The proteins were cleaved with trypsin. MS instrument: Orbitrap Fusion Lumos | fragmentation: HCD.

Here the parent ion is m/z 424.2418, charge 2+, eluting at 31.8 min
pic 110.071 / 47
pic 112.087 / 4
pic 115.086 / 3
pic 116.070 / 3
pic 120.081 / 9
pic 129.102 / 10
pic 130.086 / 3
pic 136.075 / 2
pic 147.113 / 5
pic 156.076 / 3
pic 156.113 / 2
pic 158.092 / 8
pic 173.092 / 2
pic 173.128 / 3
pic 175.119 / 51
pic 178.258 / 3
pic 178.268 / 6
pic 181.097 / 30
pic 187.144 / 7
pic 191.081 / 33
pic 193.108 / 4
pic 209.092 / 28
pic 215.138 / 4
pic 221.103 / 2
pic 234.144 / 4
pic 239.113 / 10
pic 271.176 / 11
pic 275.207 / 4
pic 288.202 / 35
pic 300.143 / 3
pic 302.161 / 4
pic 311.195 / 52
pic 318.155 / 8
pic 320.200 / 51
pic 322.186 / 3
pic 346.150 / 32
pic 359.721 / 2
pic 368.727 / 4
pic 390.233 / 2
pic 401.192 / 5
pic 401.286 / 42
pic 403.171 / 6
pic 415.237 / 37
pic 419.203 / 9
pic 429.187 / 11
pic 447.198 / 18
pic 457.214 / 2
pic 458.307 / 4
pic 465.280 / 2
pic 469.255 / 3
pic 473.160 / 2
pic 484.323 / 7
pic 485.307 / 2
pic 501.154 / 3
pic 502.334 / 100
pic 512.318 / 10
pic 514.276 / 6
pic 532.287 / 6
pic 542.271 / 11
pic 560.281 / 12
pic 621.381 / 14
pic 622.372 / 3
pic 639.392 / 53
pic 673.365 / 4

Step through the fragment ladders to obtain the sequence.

The precursor m/z of 424.2418 at charge 2+ translates to a neutral mass of 846.469 Da.

y series, read from the C-terminus, beginning at water plus a proton (19.018):
y1 175.119: +156.101 = R
y2 288.202: +113.083 = L/I
y3 401.286: +113.084 = L/I
y4 502.334: +101.048 = T
y5 639.392: +137.058 = H
Taking the last y ion from MH+ leaves 208.08 = a gap, perhaps A + H

b ions in order from the N-terminus, measured from a proton (1.007):
b2 209.092: +208.085 = a gap, perhaps A + H
b3 346.150: +137.058 = H
b4 447.198: +101.048 = T
b5 560.281: +113.083 = L/I
b6 673.365: +113.084 = L/I
Between the last b ion and the whole peptide (MH+ - H2O): 156.10 = R

Together the steps give (208.085 Da)HTLLR, with each open stretch written as its mass. L = Leu or Ile.

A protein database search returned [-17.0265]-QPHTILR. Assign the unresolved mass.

- [-17.0265]-QP: calculated 208.085, observed 208.085
Whole peptide: calculated 846.471 Da, measured 846.469.

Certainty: fairly high
Identified fragments:
m/z 175.119: y1 +R
m/z 288.202: y2 +L
m/z 401.286: y3 +I
m/z 502.334: y4 +T
m/z 639.392: y5 +H
m/z 320.200: y5²⁺
m/z 368.727: y6²⁺ +P
m/z 209.092: b2 +[-17.0265]-QP
m/z 346.150: b3 +H
m/z 447.198: b4 +T
m/z 560.281: b5 +I
m/z 673.365: b6 +L
m/z 158.092: y1-NH3
m/z 271.176: y2-NH3
m/z 484.323: y4-H2O
m/z 485.307: y4-NH3
m/z 621.381: y5-H2O
m/z 622.372: y5-NH3
m/z 311.195: y5-H2O²⁺
m/z 359.721: y6-H2O²⁺
m/z 191.081: b2-H2O
m/z 429.187: b4-H2O
m/z 542.271: b5-H2O
m/z 181.097: a2
m/z 318.155: a3
m/z 419.203: a4
m/z 532.287: a5
m/z 415.237: p-H2O²⁺
m/z 187.144: int. TI-CO
m/z 215.138: int. TI
m/z 221.103: int. HT-H2O
m/z 239.113: int. HT
m/z 465.280: int. HTIL
m/z 110.071: imm(H)
m/z 112.087: imm(R-NH3)